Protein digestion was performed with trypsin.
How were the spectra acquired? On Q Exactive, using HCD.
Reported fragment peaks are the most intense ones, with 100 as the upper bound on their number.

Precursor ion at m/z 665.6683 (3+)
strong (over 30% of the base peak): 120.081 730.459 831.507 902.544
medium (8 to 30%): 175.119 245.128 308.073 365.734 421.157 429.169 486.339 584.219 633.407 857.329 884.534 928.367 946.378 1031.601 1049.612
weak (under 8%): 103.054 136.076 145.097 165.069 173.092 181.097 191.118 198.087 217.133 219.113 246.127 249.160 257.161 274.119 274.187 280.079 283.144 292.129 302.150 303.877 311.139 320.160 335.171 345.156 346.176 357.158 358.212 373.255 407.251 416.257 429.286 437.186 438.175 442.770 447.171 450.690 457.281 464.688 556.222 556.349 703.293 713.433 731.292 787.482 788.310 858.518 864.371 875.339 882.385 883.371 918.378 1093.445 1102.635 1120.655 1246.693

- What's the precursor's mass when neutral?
  It is 1993.983 Da, since (m/z − 1.00728) × 3 gives that value.

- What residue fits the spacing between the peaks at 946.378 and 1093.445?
  The spacing of 147.067 matches phenylalanine (F), whose residue mass is 147.068.

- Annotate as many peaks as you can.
  y1 +R 175.119, y2 +V 274.187, y3 +V 373.255, y4 +L 486.339, y5 +F 633.407, y6 +P 730.459, y6^2 365.734, y7 +T 831.507, y7^2 416.257, y8 +A 902.544, y9 +F 1049.612, y10 +A 1120.655, b2 +M(+15.99)C(+57.02) 308.073, b3 +L 421.157, b4 +Y 584.219, b5 +F 731.292, b6 +G 788.310, b7 +S 875.339, b8 +A 946.378, b9 +F 1093.445, y2-NH3 257.161, y6-NH3 713.433, y7-H2O^2 407.251, y8-H2O 884.534, y8-H2O^2 442.770, y9-H2O 1031.601, y10-H2O 1102.635, y12-H2O 1246.693, b3-CH4SO 357.158, b7-H2O 857.329, b8-CH4SO 882.385, b8-H2O 928.367, a2 280.079, a4 556.222, a5 703.293, a8 918.378, AT-CO internal 145.097, AT internal 173.092, AF-CO internal 191.118, PF-CO internal 217.133, AF internal 219.113, PF internal 245.128, C(+57.02)L-CO internal 246.127, C(+57.02)L internal 274.119, YF-CO internal 283.144, FGS internal 292.129, FAT-H2O internal 302.150, YF internal 311.139, FAT internal 320.160, TPF internal 346.176, PFL internal 358.212, C(+57.02)LY internal 437.186, PFLV internal 457.281, PFLVV internal 556.349, F immonium 120.081, Y immonium 136.076

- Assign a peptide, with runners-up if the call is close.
  M(+15.99)C(+57.02)LYFGSAFATPFLVVR, 99%

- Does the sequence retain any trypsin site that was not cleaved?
  There are none.